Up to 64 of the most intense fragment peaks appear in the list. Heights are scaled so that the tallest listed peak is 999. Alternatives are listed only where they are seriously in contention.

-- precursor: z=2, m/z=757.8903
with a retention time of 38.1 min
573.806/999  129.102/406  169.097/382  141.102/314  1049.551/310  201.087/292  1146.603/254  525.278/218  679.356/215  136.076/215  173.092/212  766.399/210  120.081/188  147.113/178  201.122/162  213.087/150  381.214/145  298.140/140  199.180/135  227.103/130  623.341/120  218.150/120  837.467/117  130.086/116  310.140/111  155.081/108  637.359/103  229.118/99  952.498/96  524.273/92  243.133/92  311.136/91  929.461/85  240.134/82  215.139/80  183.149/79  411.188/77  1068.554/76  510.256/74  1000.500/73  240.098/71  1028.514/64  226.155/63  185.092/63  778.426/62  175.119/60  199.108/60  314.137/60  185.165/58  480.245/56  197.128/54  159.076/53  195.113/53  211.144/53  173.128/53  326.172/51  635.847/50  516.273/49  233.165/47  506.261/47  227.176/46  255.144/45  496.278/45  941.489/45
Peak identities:
  147.113 y1 +K
  218.150 y2 +A
  381.214 y3 +Y
  510.256 y4 +E
  623.341 y5 +L
  837.467 y7 +TI
  952.498 y8 +D
  1049.551 y9 +P
  525.278 y9^2
  1146.603 y10 +P
  573.806 y10^2
  201.087 b2 +AE
  298.140 b3 +P
  129.102 y1-H2O
  130.086 y1-NH3
  201.122 y2-NH3
  516.273 y9-H2O^2
  173.092 a2
  141.102 PA-CO internal
  169.097 PA internal
  185.092 PD-CO internal
  195.113 PP internal
  197.128 TI-H2O internal
  199.108 EP-CO internal
  199.180 IL-CO internal
  213.087 PD internal
  215.139 TI internal
  227.103 EP internal
  227.176 IL internal
  243.133 LE internal
  310.140 PPD internal
  314.137 PDT internal
  411.188 PPDT internal
  524.273 PPDTI internal
  637.359 PPDTIL internal
  136.076 imm Y
Suggested sequence: AEPAPPDTILEYAK
Estimated probability: 99%
Error: -0.2 ppm
Matched intensity: 74%
Backbone bonds with an ion: 11 of 13
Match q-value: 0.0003
Residues the ladder does not order: A1-E2, T8-I9

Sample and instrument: Conditions of this sample: organism: Alternaria alternata; material: resting conidia. enzyme=trypsin. The instrument in this experiment was Q Exactive.